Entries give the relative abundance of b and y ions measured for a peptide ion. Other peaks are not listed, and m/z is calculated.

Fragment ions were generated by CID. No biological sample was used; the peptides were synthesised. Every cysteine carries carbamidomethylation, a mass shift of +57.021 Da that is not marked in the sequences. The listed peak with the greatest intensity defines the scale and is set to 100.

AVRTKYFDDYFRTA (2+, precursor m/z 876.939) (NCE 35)
mz[327.214] = 4 = b3
mz[347.204] = 2 = y3
mz[494.272] = 3 = y4
mz[556.357] = 3 = b5
mz[630.306] = 1 = b10^2
mz[657.336] = 100 = y5
mz[703.841] = 2 = b11^2
mz[713.836] = 1 = y11^2
mz[719.420] = 2 = b6
mz[772.362] = 69 = y6
mz[781.891] = 30 = b12^2
mz[791.886] = 7 = y12^2
mz[832.415] = 13 = b13^2
mz[841.420] = 31 = y13^2
mz[866.488] = 2 = b7
mz[887.389] = 3 = y7
mz[981.515] = 70 = b8
mz[1034.458] = 6 = y8
mz[1096.542] = 83 = b9
mz[1197.521] = 8 = y9
mz[1259.605] = 2 = b10
mz[1325.616] = 4 = y10
mz[1406.674] = 2 = b11
mz[1426.664] = 8 = y11

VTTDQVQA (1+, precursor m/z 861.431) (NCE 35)
mz[317.182] = 2 = y3
mz[417.198] = 3 = b4
mz[445.241] = 4 = y4
mz[545.257] = 26 = b5
mz[560.267] = 3 = y5
mz[644.325] = 100 = b6
mz[661.315] = 12 = y6
mz[762.363] = 2 = y7
mz[772.384] = 72 = b7

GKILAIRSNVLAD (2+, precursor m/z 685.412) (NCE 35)
mz[299.208] = 4 = b3
mz[318.166] = 3 = y3
mz[412.292] = 6 = b4
mz[417.234] = 1 = y4
mz[477.298] = 2 = b9^2
mz[483.329] = 9 = b5
mz[526.832] = 33 = b10^2
mz[531.277] = 6 = y5
mz[583.374] = 70 = b11^2
mz[596.413] = 14 = b6
mz[618.893] = 100 = b12^2
mz[656.901] = 3 = y12^2
mz[752.514] = 7 = b7
mz[774.410] = 11 = y7
mz[839.546] = 24 = b8
mz[887.495] = 16 = y8
mz[953.589] = 4 = b9
mz[958.532] = 16 = y9
mz[1052.657] = 21 = b10
mz[1071.616] = 14 = y10
mz[1165.742] = 4 = b11
mz[1184.700] = 11 = y11

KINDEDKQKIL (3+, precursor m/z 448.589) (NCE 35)
mz[132.102] = 7 = y1
mz[242.186] = 4 = b2
mz[245.186] = 13 = y2
mz[251.173] = 2 = y4^2
mz[315.221] = 23 = y5^2
mz[356.229] = 2 = b3
mz[358.167] = 1 = b6^2
mz[372.734] = 76 = y6^2
mz[373.281] = 50 = y3
mz[422.214] = 12 = b7^2
mz[437.256] = 100 = y7^2
mz[471.256] = 27 = b4
mz[486.243] = 15 = b8^2
mz[494.769] = 4 = y8^2
mz[501.340] = 12 = y4
mz[550.291] = 57 = b9^2
mz[551.791] = 29 = y9^2
mz[600.299] = 26 = b5
mz[606.833] = 52 = b10^2
mz[608.333] = 70 = y10^2
mz[629.434] = 5 = y5
mz[715.326] = 14 = b6
mz[744.461] = 3 = y6
mz[843.421] = 5 = b7
mz[971.479] = 7 = b8